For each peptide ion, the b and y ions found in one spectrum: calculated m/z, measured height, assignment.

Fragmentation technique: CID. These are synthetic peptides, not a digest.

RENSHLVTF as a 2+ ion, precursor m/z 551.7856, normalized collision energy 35
166.086	2.5 y1+
244.117	0.1 b4++
267.134	27.5 y2+
286.151	0.7 b2+
312.646	34.2 b5++
352.192	0.1 y6++
366.202	2.9 y3+
369.188	100.0 b6++
400.194	1.0 b3+
409.214	0.1 y7++
418.722	97.6 b7++
469.246	65.9 b8++
473.735	0.3 y8++
479.286	1.4 y4+
487.226	3.0 b4+
616.345	1.2 y5+
624.285	29.8 b5+
703.377	0.3 y6+
737.369	30.2 b6+
817.420	0.3 y7+
836.437	43.9 b7+
937.485	0.7 b8+
946.463	0.1 y8+

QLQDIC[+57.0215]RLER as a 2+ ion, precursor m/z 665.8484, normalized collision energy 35
242.150	2.4 b2+
304.162	2.7 y2+
367.192	1.6 y5++
370.208	1.4 b3+
417.246	9.4 y3+
423.734	100.0 y6++
481.248	9.5 y7++
485.235	10.7 b4+
514.271	2.0 b8++
545.277	6.7 y8++
573.347	3.9 y4+
578.793	4.9 b9++
598.320	2.6 b5+
601.819	7.2 y9++
733.377	3.2 y5+
758.350	0.5 b6+
846.461	43.0 y6+
914.451	3.8 b7+
961.488	4.6 y7+
1027.535	2.3 b8+
1089.547	2.2 y8+
1156.578	31.7 b9+
1202.631	0.6 y9+

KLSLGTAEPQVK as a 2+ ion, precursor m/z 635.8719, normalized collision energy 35
242.186	10.3 b2+
246.181	7.6 y2+
300.689	0.1 b6++
329.218	3.3 b3+
336.190	0.1 y6++
336.208	0.1 b7++
374.240	1.3 y3+
386.714	0.5 y7++
400.729	0.5 b8++
415.224	0.9 y8++
442.302	12.9 b4+
449.256	1.0 b9++
471.293	100.0 y4+
471.766	100.0 y9++
499.324	7.0 b5+
515.282	0.7 y10++
562.819	9.3 b11++
571.824	1.7 y11++
600.335	18.3 y5+
600.372	18.3 b6+
671.372	30.1 y6+
671.409	30.1 b7+
772.420	28.7 y7+
800.451	73.6 b8+
829.441	81.1 y8+
897.504	2.5 b9+
942.525	25.1 y9+
1025.563	23.0 b10+
1029.557	94.1 y10+
1124.631	27.8 b11+
1142.642	42.1 y11+

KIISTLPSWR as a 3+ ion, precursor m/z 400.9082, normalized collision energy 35
175.119	21.2 y1+
178.139	0.1 b3++
181.103	0.2 y2++
242.186	2.8 b2+
272.179	2.2 b5++
273.145	100.0 y4++
328.721	38.1 b6++
329.687	5.9 y5++
355.270	4.9 b3+
361.198	4.3 y2+
377.247	5.4 b7++
380.211	2.5 y6++
420.763	3.9 b8++
423.727	3.0 y7++
442.302	2.0 b4+
448.230	5.2 y3+
480.269	2.1 y8++
536.811	4.8 y9++
543.350	32.1 b5+
545.283	76.8 y4+
656.434	44.7 b6+
658.367	2.9 y5+
753.487	0.1 b7+
759.415	0.1 y6+
840.519	0.1 b8+
846.447	0.1 y7+
1026.598	0.1 b9+

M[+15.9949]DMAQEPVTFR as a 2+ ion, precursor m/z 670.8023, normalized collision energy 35
263.070	1.8 b2+
310.182	1.2 y5++
322.187	10.5 y2+
374.703	0.9 y6++
394.110	12.9 b3+
423.235	29.9 y3+
438.732	1.9 y7++
465.147	11.2 b4+
474.251	3.5 y8++
522.303	7.2 y4+
539.771	5.1 y9++
593.206	21.1 b5+
597.285	8.2 y10++
619.356	100.0 y5+
722.248	38.6 b6+
748.399	50.5 y6+
819.301	2.5 b7+
876.457	33.4 y7+
918.370	19.4 b8+
947.495	24.0 y8+
1019.417	8.0 b9+
1166.486	7.2 b10+
1193.562	3.7 y10+

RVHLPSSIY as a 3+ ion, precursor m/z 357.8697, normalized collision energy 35
128.592	0.1 b2++
182.081	21.3 y1+
197.121	0.1 b3++
253.664	0.5 b4++
295.165	0.5 y2+
302.190	0.1 b5++
345.706	0.6 b6++
382.197	0.1 y3+
393.236	0.1 b3+
408.716	0.1 y7++
445.764	100.0 b8++
458.250	0.1 y8++
469.229	0.1 y4+
506.320	0.4 b4+
566.282	0.1 y5+
603.373	0.1 b5+
679.366	0.1 y6+
690.405	0.1 b6+
777.437	0.7 b7+
890.521	0.1 b8+

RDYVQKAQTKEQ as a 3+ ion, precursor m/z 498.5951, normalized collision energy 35
147.076	5.9 y1+
218.103	0.3 b3++
267.637	2.9 b4++
272.135	11.0 b2+
276.119	4.0 y2+
317.164	2.5 y5++
331.666	2.0 b5++
352.682	6.4 y6++
395.714	3.5 b6++
404.214	9.6 y3+
416.730	20.9 y7++
431.233	49.5 b7++
435.199	18.0 b3+
480.759	10.6 y8++
505.262	26.3 y4+
530.293	2.1 y9++
534.267	69.6 b4+
545.786	12.2 b9++
609.833	35.2 b10++
611.825	19.8 y10++
633.320	47.5 y5+
662.326	100.0 b5+
669.338	10.6 y11++
674.354	51.0 b11++
704.357	89.6 y6+
790.421	40.4 b6+
832.452	16.7 y7+
861.458	3.0 b7+
960.511	0.4 y8+
989.516	2.2 b8+
1059.579	0.5 y9+
1090.564	0.6 b9+
1222.643	0.2 y10+

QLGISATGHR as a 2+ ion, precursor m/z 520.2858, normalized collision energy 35
175.119	11.0 y1+
242.150	24.1 b2+
271.146	1.1 y5++
299.171	16.0 b3+
312.178	4.9 y2+
314.662	9.9 y6++
369.199	15.2 y3+
371.204	12.3 y7++
399.714	22.3 y8++
412.255	75.1 b4+
433.230	6.1 b9++
456.257	9.7 y9++
470.247	31.7 y4+
499.287	32.7 b5+
541.284	21.1 y5+
570.325	9.9 b6+
628.316	100.0 y6+
671.372	3.7 b7+
728.394	1.8 b8+
741.400	12.0 y7+
798.422	73.0 y8+
865.453	7.5 b9+
911.506	11.2 y9+

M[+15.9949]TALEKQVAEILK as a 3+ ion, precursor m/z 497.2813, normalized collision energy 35
147.113	3.7 y1+
187.144	0.6 y3++
249.090	26.4 b2+
260.197	7.6 y2+
287.184	4.7 y5++
320.127	5.1 b3+
336.718	8.8 y6++
373.281	15.8 y3+
400.747	41.5 y7++
409.707	8.5 b7++
433.212	10.5 b4+
459.242	25.4 b8++
464.795	29.3 y8++
502.324	17.4 y4+
529.316	24.3 y9++
559.282	5.1 b10++
562.254	11.9 b5+
573.361	100.0 y5+
585.858	85.5 y10++
615.824	5.9 b11++
621.377	73.2 y11++
671.901	22.0 y12++
672.366	87.9 b12++
672.429	87.9 y6+
690.349	15.2 b6+
800.488	17.1 y7+
818.408	8.7 b7+
917.476	0.7 b8+
928.583	1.1 y8+
1057.625	0.3 y9+
1117.556	0.8 b10+
1230.640	0.5 b11+

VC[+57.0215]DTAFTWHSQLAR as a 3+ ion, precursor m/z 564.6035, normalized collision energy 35
175.119	0.5 y1+
180.124	0.4 y3++
244.153	1.3 y4++
246.156	0.6 y2+
260.106	8.2 b2+
287.669	0.3 y5++
356.198	2.7 y6++
359.240	2.1 y3+
375.133	3.8 b3+
449.238	3.9 y7++
476.181	2.7 b4+
487.299	3.1 y4+
499.762	7.2 y8++
547.218	9.2 b5+
559.740	0.5 b9++
573.296	4.0 y9++
574.331	4.6 y5+
603.256	1.9 b10++
608.815	7.5 y10++
659.339	15.6 y11++
667.285	0.9 b11++
694.286	1.7 b6+
711.390	3.1 y6+
716.852	100.0 y12++
723.827	0.8 b12++
759.346	2.2 b13++
795.334	0.7 b7+
796.867	27.9 y13++
897.469	2.1 y7+
981.413	2.2 b8+
998.517	0.6 y8+
1145.585	0.3 y9+

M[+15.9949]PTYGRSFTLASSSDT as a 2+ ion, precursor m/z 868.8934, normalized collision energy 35
245.095	1.3 b2+
322.124	2.1 y3+
346.143	1.6 b3+
409.157	6.4 y4+
496.189	24.2 y5+
509.206	4.1 b4+
529.242	4.4 b9++
566.228	1.8 b5+
567.226	27.3 y6+
585.784	8.1 b10++
586.283	2.3 y11++
621.303	18.9 b11++
664.819	22.5 b12++
680.310	16.7 y7+
696.326	2.7 y13++
708.335	7.1 b13++
722.329	8.8 b6+
746.849	8.3 y14++
751.851	7.9 b14++
781.357	14.1 y8+
795.376	6.7 y15++
809.361	97.0 b7+
809.364	97.0 b15++
928.426	5.3 y9+
956.429	27.3 b8+
1015.458	3.8 y10+
1057.477	31.1 b9+
1170.561	82.5 b10+
1171.559	38.0 y11+
1228.580	26.0 y12+
1241.598	100.0 b11+
1328.630	27.7 b12+
1391.644	15.8 y13+
1415.662	7.3 b13+
1492.691	7.0 y14+
1502.694	2.4 b14+
1589.744	1.2 y15+
1617.721	0.3 b15+

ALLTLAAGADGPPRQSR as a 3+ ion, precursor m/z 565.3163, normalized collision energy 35
175.119	6.3 y1+
185.128	7.8 b2+
262.151	3.4 y2+
298.213	6.9 b3+
322.185	6.5 y5++
370.712	25.9 y6++
390.210	3.4 y3+
399.222	31.6 y7++
399.260	31.6 b4+
456.736	11.7 y8++
492.254	19.5 y9++
512.344	31.5 b5+
520.765	89.6 y10++
546.311	18.0 y4+
556.284	100.0 y11++
583.381	11.3 b6+
591.802	68.1 y12++
643.363	4.7 y5+
648.344	39.0 y13++
652.870	7.5 b14++
654.419	23.0 b7+
698.868	70.7 y14++
711.440	14.3 b8+
716.899	7.4 b15++
755.410	80.6 y15++
760.415	5.4 b16++
782.477	7.3 b9+
797.438	6.3 y7+
897.504	4.7 b10+
912.465	1.5 y8+
954.525	9.3 b11+
983.502	4.3 y9+
1040.523	0.1 y10+
1051.578	0.1 b12+
1111.560	0.2 y11+
1148.631	0.1 b13+
1304.732	0.1 b14+
1432.791	0.1 b15+

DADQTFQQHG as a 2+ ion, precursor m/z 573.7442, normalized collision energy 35
187.071	8.7 b2+
213.098	7.2 y2+
302.098	20.5 b3+
308.646	0.5 y5++
341.157	16.3 y3+
359.169	0.6 y6++
423.199	11.9 y7++
430.157	22.3 b4+
469.215	58.0 y4+
480.712	68.7 y8++
516.231	6.7 y9++
531.205	42.7 b5+
536.228	14.8 b9++
616.284	90.3 y5+
678.273	32.2 b6+
717.331	100.0 y6+
806.332	17.7 b7+
845.390	20.6 y7+
934.390	6.5 b8+
960.417	18.9 y8+
1031.454	0.1 y9+

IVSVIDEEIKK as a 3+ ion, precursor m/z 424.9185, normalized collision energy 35
147.113	3.0 y1+
194.650	0.6 y3++
213.160	100.0 b2+
259.171	1.1 y4++
275.208	1.5 y2+
300.192	5.1 b3+
323.692	17.0 y5++
381.206	9.7 y6++
388.292	3.0 y3+
399.260	3.4 b4+
437.748	29.1 y7++
487.282	19.6 y8++
512.344	1.4 b5+
517.334	2.2 y4+
530.798	20.8 y9++
563.821	1.4 b10++
580.332	89.2 y10++
627.371	4.6 b6+
646.377	6.6 y5+
756.414	0.6 b7+
761.404	5.5 y6+
874.488	8.6 y7+
885.456	0.5 b8+
998.540	0.4 b9+
1060.589	0.1 y9+